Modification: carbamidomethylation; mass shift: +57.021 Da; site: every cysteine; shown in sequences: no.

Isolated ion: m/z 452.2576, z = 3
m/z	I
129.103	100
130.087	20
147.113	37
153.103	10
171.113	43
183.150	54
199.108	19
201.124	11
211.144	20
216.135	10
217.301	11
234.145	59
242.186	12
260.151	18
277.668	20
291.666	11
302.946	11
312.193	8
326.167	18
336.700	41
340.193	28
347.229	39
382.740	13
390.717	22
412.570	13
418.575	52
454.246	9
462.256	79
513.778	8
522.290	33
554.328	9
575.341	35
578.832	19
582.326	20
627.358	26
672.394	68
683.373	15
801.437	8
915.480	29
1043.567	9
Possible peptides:
* TPIKNEPIDLSK, probability 0.99
Explained intensity: 87% | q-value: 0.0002 | Protein: Transcription factor E2F7 (E2F7, Q96AV8) | Residues: 45-56 | Taxon: Homo sapiens | Neutral mass: 1353.751 Da
What each peak is: 129.103 y_1-H2O, 130.087 y_1-NH3, 147.113 y_1, 171.113 a_2, 183.150 internal PI-CO, 199.108 b_2, 201.124 internal LS, 211.144 internal PI, 216.135 y_2-H2O, 234.145 y_2, 242.186 internal IK, 277.668 b_5^2+, 312.193 b_3, 336.700 y_6^2+, 347.229 y_3, 390.717 b_7^2+, 418.575 y_11^3+, 462.256 y_4, 513.778 y_9-NH3^2+, 522.290 y_9^2+, 554.328 b_5, 575.341 y_5, 578.832 y_10^2+, 582.326 internal PIKNE, 627.358 y_11^2+, 672.394 y_6, 683.373 b_6, 801.437 y_7, 915.480 y_8, 1043.567 y_9

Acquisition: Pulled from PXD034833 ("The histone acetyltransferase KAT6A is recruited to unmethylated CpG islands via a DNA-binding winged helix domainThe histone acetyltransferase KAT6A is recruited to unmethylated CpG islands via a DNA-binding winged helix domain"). Sample species: Homo sapiens. The digesting enzyme was trypsin. Run on Q Exactive HF, fragmented with HCD.